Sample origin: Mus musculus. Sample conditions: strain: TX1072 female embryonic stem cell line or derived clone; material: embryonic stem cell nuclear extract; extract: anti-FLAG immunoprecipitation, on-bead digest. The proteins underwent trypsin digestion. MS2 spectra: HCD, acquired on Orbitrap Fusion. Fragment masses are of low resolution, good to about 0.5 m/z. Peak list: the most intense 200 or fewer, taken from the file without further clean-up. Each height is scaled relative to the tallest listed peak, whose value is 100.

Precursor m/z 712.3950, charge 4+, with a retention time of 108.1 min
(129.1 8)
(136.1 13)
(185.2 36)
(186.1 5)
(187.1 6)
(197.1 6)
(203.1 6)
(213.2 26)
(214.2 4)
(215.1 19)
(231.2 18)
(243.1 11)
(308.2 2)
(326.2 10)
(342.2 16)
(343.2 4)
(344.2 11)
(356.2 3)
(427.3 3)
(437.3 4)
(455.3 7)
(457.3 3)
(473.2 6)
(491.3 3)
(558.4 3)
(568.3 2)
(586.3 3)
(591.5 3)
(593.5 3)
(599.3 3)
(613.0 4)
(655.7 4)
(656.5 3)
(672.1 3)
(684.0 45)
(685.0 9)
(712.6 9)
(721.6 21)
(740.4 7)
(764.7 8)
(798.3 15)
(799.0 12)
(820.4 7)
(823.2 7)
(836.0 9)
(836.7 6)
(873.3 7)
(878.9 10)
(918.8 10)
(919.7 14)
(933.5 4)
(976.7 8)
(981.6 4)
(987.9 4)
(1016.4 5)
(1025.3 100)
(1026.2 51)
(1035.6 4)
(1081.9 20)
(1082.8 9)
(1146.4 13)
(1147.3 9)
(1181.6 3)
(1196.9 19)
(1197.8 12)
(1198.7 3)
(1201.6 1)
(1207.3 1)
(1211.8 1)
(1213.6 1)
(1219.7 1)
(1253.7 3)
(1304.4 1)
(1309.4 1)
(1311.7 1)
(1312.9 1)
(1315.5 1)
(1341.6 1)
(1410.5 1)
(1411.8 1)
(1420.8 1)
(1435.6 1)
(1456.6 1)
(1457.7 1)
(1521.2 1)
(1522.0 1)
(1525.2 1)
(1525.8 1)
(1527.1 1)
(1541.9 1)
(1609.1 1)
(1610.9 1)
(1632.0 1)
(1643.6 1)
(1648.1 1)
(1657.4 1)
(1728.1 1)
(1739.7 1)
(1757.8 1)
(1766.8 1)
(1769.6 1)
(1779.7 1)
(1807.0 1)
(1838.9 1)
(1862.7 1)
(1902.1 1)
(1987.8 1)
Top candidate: VLEITELPDGITRVEAEKLFGELFK
Reliability: 99%
Modified residues: none
Calculated monoisotopic mass: 2845.5477 Da
Precursor mass error: +1.1 ppm
Intensity explained: 54%
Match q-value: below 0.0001
Protein match: R3H domain containing 1 (R3hdm1, E9Q9Q2)
Residues: 1020-1044
Observed mass: 2845.551 Da
Order taken from the database: V1-L2, G10-E15, A16-E17, K18-L19, G21-K25
Assigned peaks:
593.5,y5
740.4,y6 +F
981.6,y8 +KL
491.3,y8(2+)
1181.6,y10 +AE
591.5,y10(2+)
918.8,y16(2+)
976.7,y17(2+) +D
1025.3,y18(2+) +P
684.0,y18(3+)
1081.9,y19(2+) +L
721.6,y19(3+)
1146.4,y20(2+) +E
764.7,y20(3+)
1196.9,y21(2+) +T
836.0,y22(3+) +I
878.9,y23(3+) +E
213.2,b2 +VL
342.2,b3 +E
455.3,b4 +I
933.5,b17(2+)
129.1,y1-H2O
437.3,b4-H2O
185.2,a2
798.3,b7 or y21(3+)